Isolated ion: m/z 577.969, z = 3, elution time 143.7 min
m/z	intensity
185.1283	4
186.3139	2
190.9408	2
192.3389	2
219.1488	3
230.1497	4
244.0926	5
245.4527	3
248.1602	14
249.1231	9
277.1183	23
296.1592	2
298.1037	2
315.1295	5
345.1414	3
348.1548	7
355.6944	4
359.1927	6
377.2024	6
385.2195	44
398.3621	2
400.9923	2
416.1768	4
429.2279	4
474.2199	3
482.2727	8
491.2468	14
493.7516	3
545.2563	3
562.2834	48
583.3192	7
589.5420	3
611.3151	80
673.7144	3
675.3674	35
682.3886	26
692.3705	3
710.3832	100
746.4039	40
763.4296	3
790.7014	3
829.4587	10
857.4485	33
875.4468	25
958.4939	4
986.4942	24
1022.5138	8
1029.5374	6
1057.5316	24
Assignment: RLDPEVFEAIANETK - very strong, 99%
Share of listed intensity explained: 95%
Backbone bonds with an ion: 11 of 14
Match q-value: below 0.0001
Source protein: Serine hydroxymethyltransferase (glyA, Q8KC36)
Organism: Chlorobaculum tepidum
Neutral mass: 1730.885 Da
Assignments: 185.1283 = int AI; 230.1497 = y2-18; 244.0926 = int NE; 248.1602 = y2; 249.1231 = int FE-28; 277.1183 = int FE; 315.1295 = int ANE; 345.1414 = int NET; 348.1548 = int FEA; 355.6944 = b6^2; 359.1927 = y3-18; 377.2024 = y3; 385.2195 = b3; 416.1768 = int ANET; 429.2279 = b7^2; 474.2199 = y4-17; 482.2727 = b4; 491.2468 = y4; 493.7516 = b8^2; 545.2563 = y5-17; 562.2834 = y5; 583.3192 = a5; 611.3151 = b5; 675.3674 = y6; 682.3886 = a6; 692.3705 = b6-18; 710.3832 = b6; 746.4039 = y7; 829.4587 = a7; 857.4485 = b7; 875.4468 = y8; 958.4939 = a8; 986.4942 = b8; 1022.5138 = y9; 1029.5374 = a9; 1057.5316 = b9

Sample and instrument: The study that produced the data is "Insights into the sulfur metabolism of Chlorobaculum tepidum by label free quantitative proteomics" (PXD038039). Sample species: Chlorobaculum tepidum TLS. Conditions of this sample: material: whole cell lysate; time: 40 hours post incubation. The enzyme used for digestion was trypsin. Method used for fragmentation: HCD.